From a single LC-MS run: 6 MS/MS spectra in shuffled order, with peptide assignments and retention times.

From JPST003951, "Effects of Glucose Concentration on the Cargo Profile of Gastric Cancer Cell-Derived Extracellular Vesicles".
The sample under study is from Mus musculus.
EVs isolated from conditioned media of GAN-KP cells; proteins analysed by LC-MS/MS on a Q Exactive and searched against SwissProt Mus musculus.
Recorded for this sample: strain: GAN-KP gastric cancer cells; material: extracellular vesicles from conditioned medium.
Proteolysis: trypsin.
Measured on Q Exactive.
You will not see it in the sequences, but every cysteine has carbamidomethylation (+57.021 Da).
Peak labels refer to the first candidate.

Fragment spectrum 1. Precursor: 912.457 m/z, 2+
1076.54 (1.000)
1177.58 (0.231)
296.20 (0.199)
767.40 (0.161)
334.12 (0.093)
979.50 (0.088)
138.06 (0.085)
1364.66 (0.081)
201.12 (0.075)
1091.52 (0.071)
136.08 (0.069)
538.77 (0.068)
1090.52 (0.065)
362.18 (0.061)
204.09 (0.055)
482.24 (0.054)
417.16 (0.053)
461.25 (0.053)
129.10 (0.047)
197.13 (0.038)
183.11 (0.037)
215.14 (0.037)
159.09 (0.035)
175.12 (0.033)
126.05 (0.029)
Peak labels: {"1076.54": "y10", "1177.58": "y11", "296.20": "b3-18", "767.40": "y7", "334.12": "internal-M(+15.99)W", "979.50": "y9", "201.12": "b2", "136.08": "imm. Y", "538.77": "y10(2+)", "362.18": "internal-TIM(+15.99)", "482.24": "y4", "461.25": "b4", "197.13": "internal-TI-18", "183.11": "b2-18", "215.14": "internal-TI", "159.09": "imm. W", "175.12": "y1"}
Top hit: VTIM(+15.99)WTPPDSVVSGYR
Certainty: very high, 99%
Recorded at 52.6 min

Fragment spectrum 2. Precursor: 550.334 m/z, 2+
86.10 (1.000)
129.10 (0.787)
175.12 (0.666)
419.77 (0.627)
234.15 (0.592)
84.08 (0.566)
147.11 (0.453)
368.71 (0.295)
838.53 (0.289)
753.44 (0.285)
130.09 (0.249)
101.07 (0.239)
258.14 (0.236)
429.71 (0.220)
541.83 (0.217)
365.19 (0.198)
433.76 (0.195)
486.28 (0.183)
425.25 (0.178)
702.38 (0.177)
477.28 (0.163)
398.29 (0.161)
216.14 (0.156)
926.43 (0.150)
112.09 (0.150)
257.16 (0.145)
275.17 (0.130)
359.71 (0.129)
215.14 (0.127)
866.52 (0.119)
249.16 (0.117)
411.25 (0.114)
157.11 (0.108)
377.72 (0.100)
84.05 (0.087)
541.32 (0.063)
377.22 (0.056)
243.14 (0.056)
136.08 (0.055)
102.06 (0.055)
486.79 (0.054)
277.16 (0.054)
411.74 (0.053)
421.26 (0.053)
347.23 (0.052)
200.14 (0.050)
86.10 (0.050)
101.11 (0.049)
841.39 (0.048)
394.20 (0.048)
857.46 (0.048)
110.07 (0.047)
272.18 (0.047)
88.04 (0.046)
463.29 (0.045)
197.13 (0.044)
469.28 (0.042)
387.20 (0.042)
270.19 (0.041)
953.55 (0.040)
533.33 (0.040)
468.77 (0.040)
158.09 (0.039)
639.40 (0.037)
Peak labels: {"86.10": "imm. L/I", "129.10": "y1-18", "234.15": "y2", "84.08": "imm. K-17", "147.11": "y1", "368.71": "b7-17(2+)", "838.53": "a8", "753.44": "b7", "130.09": "y1-17", "433.76": "b8(2+)", "425.25": "b8-17(2+)", "702.38": "y7", "477.28": "b9(2+)", "398.29": "b3", "216.14": "y2-18", "112.09": "imm. R-17", "866.52": "b8", "377.22": "b7(2+)", "347.23": "y3", "101.11": "imm. K", "463.29": "y9-18(2+)", "270.19": "b2", "953.55": "b9", "468.77": "b9-17(2+)", "639.40": "b6"}
Top hit: RIKPGSNISK
Certainty: very high, 99%
Recorded at 5.9 min

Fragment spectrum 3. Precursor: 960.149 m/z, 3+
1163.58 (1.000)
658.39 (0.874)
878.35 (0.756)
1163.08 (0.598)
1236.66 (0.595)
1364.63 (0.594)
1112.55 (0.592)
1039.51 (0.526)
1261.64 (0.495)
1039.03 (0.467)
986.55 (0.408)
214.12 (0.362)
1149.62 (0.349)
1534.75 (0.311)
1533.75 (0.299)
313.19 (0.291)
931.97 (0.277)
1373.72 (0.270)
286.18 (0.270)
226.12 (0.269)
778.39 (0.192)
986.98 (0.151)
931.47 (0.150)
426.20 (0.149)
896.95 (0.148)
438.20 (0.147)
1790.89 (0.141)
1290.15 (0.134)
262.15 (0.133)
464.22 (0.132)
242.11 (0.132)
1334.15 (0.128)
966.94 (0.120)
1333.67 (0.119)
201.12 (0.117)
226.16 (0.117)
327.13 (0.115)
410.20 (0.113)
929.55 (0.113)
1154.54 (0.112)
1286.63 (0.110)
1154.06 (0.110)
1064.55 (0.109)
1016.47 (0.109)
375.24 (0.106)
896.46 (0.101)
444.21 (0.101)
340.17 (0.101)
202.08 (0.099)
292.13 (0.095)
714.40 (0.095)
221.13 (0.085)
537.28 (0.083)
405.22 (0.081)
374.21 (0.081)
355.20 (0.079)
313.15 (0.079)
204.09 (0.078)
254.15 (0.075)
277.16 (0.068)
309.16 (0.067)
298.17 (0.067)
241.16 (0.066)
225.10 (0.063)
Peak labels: {"1163.58": "y22(2+) isotope", "658.39": "y6", "1163.08": "y22(2+)", "1236.66": "y12", "1112.55": "y21(2+)", "986.55": "y10", "214.12": "b2", "1149.62": "y11", "1534.75": "y14 isotope", "1533.75": "y14", "1373.72": "y13", "986.98": "y19-17(2+)", "931.47": "y18(2+)", "438.20": "b5-17", "1790.89": "y17", "262.15": "y2", "242.11": "internal-SGP", "966.94": "b19-17(2+)", "201.12": "internal-VT", "929.55": "y9", "1154.54": "y22-17(2+)", "1154.06": "y22-18(2+)", "375.24": "y3", "340.17": "b4-18", "202.08": "internal-NS", "537.28": "b6-17", "254.15": "internal-GPV", "298.17": "internal-PVT", "225.10": "internal-HS"}
Top hit: VNSGPVTFSQASGICHSYGGTLPSVLSR
Certainty: very high, 99%
Recorded at 47.9 min

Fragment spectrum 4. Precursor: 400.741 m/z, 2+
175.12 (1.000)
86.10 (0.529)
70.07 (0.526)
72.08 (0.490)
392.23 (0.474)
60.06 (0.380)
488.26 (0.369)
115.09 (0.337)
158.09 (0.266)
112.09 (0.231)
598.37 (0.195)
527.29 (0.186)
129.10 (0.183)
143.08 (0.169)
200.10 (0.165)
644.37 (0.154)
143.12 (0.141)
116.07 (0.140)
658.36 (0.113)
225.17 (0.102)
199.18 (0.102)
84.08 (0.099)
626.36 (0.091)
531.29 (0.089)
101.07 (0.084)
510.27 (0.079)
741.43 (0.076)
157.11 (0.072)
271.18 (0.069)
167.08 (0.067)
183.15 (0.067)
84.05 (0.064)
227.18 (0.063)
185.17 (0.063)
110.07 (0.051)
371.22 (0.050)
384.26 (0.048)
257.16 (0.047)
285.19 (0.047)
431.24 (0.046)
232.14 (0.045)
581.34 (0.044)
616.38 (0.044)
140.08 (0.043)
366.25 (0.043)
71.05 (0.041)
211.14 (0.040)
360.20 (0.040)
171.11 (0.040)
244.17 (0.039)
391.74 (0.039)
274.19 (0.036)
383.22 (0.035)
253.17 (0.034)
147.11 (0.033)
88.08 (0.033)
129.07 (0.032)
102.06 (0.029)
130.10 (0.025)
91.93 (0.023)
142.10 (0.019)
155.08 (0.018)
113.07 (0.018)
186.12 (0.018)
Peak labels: {"175.12": "y1", "86.10": "imm. L/I", "72.08": "imm. V", "392.23": "precursor-17(2+)", "158.09": "y1-17", "112.09": "imm. R-17", "598.37": "a6", "527.29": "b5", "644.37": "y6", "626.36": "b6", "531.29": "y5", "101.07": "internal-AG-28", "510.27": "b5-17", "157.11": "y1-18", "84.05": "imm. E-18", "257.16": "y2-17", "391.74": "precursor-18(2+)", "274.19": "y2", "253.17": "b2-17", "129.07": "internal-AG", "102.06": "imm. E"}
Top hit: RLEAGVR
Certainty: high, 90%
Recorded at 6.6 min

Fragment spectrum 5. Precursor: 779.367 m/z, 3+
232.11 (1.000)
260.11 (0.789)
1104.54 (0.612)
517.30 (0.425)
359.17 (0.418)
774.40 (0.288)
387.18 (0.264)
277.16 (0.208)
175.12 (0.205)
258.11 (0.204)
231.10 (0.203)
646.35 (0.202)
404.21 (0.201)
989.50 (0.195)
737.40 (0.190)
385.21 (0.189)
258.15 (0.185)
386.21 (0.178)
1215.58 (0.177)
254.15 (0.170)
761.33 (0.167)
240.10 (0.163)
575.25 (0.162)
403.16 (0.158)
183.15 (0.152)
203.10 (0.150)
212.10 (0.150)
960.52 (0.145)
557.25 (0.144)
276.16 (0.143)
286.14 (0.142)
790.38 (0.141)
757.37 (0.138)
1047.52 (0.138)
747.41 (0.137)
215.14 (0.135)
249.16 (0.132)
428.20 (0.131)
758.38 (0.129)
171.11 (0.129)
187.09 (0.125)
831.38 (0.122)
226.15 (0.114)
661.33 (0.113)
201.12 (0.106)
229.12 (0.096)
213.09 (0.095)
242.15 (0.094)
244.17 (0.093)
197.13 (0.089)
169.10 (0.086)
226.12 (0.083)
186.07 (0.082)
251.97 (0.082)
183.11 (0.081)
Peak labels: {"232.11": "a2", "260.11": "b2", "1104.54": "y9", "517.30": "y4", "359.17": "b3", "774.40": "y6", "387.18": "y3-17", "258.11": "internal-EQ", "231.10": "internal-TE", "646.35": "y5", "404.21": "y3", "258.15": "y2-18", "386.21": "y3-18", "1215.58": "y10-17", "761.33": "b6", "240.10": "internal-EQ-18", "575.25": "b5", "403.16": "internal-SEW", "203.10": "internal-TE-28", "557.25": "b5-18", "276.16": "y2", "757.37": "y6-17", "1047.52": "y8", "215.14": "internal-IT", "428.20": "b4-18", "213.09": "internal-TE-18", "242.15": "internal-IQ", "197.13": "internal-IT-18"}
Top hit: CVVSEWITEQGSWQEIQEK
Certainty: very high, 99%
Recorded at 52.6 min

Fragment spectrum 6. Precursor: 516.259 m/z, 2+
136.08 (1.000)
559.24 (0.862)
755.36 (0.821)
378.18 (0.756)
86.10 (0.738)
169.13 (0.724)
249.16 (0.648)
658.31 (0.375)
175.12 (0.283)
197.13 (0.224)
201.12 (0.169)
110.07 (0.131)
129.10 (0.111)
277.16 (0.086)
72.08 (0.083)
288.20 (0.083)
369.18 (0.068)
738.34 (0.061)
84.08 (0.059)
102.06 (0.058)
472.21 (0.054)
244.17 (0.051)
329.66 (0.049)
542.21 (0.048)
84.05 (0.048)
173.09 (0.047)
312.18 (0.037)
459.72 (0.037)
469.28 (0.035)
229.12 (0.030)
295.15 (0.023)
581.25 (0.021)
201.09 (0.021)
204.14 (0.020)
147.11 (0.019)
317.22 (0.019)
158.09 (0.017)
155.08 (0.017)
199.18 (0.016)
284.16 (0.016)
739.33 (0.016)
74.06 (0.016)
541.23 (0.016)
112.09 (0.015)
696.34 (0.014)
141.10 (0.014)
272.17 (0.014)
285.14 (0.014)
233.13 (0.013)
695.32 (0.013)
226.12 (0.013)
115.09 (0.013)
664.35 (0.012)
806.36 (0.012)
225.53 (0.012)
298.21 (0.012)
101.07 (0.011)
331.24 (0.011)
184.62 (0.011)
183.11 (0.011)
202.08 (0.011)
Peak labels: {"136.08": "imm. Y", "559.24": "y4", "755.36": "y6", "378.18": "y6(2+)", "86.10": "imm. L/I", "169.13": "internal-PV-28", "249.16": "a2", "658.31": "y5", "175.12": "y1", "197.13": "internal-PV", "110.07": "imm. H", "277.16": "b2", "72.08": "imm. V", "369.18": "y6-18(2+)", "738.34": "y6-17", "472.21": "y3", "329.66": "y5(2+)", "542.21": "y4-17", "312.18": "y2", "459.72": "y7(2+)", "295.15": "y2-17", "581.25": "internal-PVSCH", "158.09": "y1-17", "284.16": "internal-PVS", "541.23": "y4-18", "112.09": "imm. R-17"}
Top hit: LYPVSCHR
Certainty: very high, 99%
Recorded at 9.7 min